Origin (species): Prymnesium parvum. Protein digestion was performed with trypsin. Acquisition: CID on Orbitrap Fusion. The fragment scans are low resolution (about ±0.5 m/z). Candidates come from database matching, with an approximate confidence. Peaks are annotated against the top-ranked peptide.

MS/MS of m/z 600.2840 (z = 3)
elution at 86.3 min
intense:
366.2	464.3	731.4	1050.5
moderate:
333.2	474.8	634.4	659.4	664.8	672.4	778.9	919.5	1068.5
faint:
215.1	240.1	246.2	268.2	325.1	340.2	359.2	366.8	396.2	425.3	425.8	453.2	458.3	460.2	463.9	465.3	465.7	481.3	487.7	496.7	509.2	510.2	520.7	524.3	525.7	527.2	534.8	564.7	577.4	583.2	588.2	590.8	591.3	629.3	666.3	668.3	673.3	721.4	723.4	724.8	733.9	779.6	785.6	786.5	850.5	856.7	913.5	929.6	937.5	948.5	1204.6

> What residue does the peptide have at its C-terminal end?
R, that is, arginine.

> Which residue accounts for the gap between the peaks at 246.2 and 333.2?
gap=87.0; residue=serine (S); residue mass=87.0

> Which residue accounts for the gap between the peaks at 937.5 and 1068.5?
Peak-to-peak difference 131.0; matches methionine (M), residue mass 131.0.

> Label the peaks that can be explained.
246.2 y2 +AR, 333.2 y3 +S, 464.3 y4 +M, 577.4 y5 +L, 634.4 y6 +G, 731.4 y7 +P, 366.2 y7^2+, 564.7 y10^2+ +HEM, 629.3 y11^2+ +E, 664.8 y12^2+ +A, 721.4 y13^2+ +L, 778.9 y14^2+ +D, 937.5 b8, 1068.5 b9 +M, 534.8 b9^2+, 583.2 b10^2+ +P, 668.3 b12^2+ +GL, 733.9 b13^2+ +M, 340.2 b3-18, 453.2 b4-18, 524.3 b5-18, 919.5 b8-18, 1050.5 b9-18, 1204.6 b11-18, 659.4 b12-18^2+, 465.3 y4 isotope

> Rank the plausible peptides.
ELDLAEHEMPGLMSAR (prob. 0.99)

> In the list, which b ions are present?
b8, b9, b10, b12 and b13.